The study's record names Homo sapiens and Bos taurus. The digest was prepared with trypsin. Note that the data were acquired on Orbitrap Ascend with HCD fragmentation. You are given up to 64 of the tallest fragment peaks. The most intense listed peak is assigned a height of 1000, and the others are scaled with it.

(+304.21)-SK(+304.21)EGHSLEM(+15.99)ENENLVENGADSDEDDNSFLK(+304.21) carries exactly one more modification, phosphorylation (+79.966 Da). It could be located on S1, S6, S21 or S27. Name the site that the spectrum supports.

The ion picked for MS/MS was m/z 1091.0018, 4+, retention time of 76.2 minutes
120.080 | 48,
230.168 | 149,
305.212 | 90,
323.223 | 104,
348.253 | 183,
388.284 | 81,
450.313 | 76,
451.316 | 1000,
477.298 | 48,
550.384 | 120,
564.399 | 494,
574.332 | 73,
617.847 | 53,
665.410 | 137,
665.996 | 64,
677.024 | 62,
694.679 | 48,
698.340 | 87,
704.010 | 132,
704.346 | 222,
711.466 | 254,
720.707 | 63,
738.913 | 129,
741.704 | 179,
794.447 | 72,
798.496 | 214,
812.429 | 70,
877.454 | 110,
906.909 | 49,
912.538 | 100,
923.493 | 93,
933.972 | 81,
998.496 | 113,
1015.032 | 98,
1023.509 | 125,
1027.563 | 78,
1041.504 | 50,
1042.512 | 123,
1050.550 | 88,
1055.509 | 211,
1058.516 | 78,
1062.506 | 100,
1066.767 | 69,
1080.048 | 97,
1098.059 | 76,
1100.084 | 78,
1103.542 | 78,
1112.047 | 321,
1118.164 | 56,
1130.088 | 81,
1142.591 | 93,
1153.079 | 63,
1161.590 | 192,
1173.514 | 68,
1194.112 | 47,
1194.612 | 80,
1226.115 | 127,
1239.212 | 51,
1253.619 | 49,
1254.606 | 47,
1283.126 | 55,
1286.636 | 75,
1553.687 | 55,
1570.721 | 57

Fits S21, not S27: y4 at 798.496, y5 at 912.538 and y7 at 1142.591. Checked against b13^2+ at 1055.509, b14^2+ at 1112.047 and b15^2+ at 1161.590: S21 fits, no fit for S6. The site that agrees with b13^2+ at 1055.509, b14^2+ at 1112.047 and b15^2+ at 1161.590 is S21 and not S1. Modification site S21, peptide (+304.21)-SK(+304.21)EGHSLEM(+15.99)ENENLVENGADS(+79.97)DEDDNSFLK(+304.21).

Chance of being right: 0.99
Marked peaks:
120.080 → immonium F
305.212 → cleaved tag
451.316 → y1
477.298 → b3^2+
564.399 → y2
574.332 → b5^2+
617.847 → b6^2+
665.996 → b12^3+
704.010 → b13^3+
704.346 → b13^3+ M+1
711.466 → y3
738.913 → b8^2+
741.704 → b14^3+
798.496 → y4
812.429 → b9^2+
906.909 → y14-H3PO4^2+
912.538 → y5
933.972 → b11^2+
998.496 → b12^2+
1027.563 → y6
1055.509 → b13^2+
1103.542 → b14-NH3^2+
1112.047 → b14^2+
1142.591 → y7
1153.079 → b15-NH3^2+
1161.590 → b15^2+
1226.115 → b16^2+
1253.619 → y8-H2O
1254.606 → y8-NH3
1283.126 → b17^2+
1570.721 → y11-H3PO4